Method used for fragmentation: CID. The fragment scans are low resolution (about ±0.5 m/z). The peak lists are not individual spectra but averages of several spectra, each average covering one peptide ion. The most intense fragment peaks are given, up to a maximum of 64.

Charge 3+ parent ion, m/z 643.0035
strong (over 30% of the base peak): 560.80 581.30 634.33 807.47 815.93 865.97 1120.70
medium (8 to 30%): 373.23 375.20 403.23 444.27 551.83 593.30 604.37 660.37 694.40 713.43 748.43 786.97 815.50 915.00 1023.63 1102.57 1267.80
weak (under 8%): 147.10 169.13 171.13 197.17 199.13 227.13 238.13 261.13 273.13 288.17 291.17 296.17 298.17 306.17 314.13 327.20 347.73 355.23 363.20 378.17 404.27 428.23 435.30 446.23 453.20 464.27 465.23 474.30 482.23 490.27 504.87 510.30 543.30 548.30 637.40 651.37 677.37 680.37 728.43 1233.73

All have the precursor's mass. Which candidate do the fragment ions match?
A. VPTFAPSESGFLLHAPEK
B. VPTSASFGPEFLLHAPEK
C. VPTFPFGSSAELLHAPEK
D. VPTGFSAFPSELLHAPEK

Answer: D (VPTGFSAFPSELLHAPEK). b and y ion matches: 15 for A, 16 for B, 15 for C and 23 for D.

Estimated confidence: 0.99
What each peak is:
- y1, 147.10
- y3, 373.23
- y4, 444.27
- y5, 581.30
- y5^2+, 291.17
- y6, 694.40
- y6^2+, 347.73
- y9, 1023.63
- y10, 1120.70
- y11, 1267.80
- y11^2+, 634.33
- y13^2+, 713.43
- y14^2+, 786.97
- y15^2+, 815.50
- y16^2+, 865.97
- b2, 197.17
- b3, 298.17
- b7, 660.37
- b12, 1233.73
- y6-NH3, 677.37
- b11-H2O, 1102.57
- a2, 169.13
- a4, 327.20
- a5, 474.30
- b11-H2O^2+ or y10-H2O^2+, 551.83
- y10^2+ or b11^2+, 560.80
- y17-H2O^3+ or y17-NH3^3+, 604.37
- y7 or b8, 807.47